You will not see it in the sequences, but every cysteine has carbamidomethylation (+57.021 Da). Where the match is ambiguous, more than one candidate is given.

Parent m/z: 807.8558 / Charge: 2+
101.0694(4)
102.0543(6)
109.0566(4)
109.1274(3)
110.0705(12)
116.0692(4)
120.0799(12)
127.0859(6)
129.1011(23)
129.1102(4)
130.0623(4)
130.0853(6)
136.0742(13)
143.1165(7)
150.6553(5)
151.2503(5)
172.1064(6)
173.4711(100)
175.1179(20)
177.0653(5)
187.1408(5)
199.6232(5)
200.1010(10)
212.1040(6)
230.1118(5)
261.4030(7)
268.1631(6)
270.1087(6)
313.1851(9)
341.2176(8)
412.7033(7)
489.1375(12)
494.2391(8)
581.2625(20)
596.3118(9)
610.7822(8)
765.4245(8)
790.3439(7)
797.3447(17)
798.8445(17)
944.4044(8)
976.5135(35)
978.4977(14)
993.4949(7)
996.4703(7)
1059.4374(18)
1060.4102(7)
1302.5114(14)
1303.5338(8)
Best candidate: QALNEDFTN[Deamidated]SGFDR, probability 98%
Modifications: deamidation on N9
Chemical formula: C68H99N19O27
Mass error: +0.8 ppm
Bonds covered: 8 of 13
Annotated peaks: a1+ 101.0694, imm. E 102.0543, imm. F 120.0799, a2+ 172.1064, y1+ 175.1179, b2+ 200.1010, b3+ 313.1851, y4+ 494.2391, y5+ 581.2625, y7+ 797.3447, p-H2O++ 798.8445, y8+ 944.4044, y9+ 1059.4374, y11+ 1302.5114

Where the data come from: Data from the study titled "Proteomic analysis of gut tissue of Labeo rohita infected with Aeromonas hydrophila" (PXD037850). Organism of origin: Labeo rohita. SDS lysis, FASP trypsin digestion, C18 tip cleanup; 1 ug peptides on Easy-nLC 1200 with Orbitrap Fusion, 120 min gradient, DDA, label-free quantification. Sample conditions: material: intestine tissue; treatment: vehicle (PBS injection); time: 48 hours post infection. The protein sample was treated with trypsin for digestion. MS2 spectra: HCD, acquired on Orbitrap Fusion.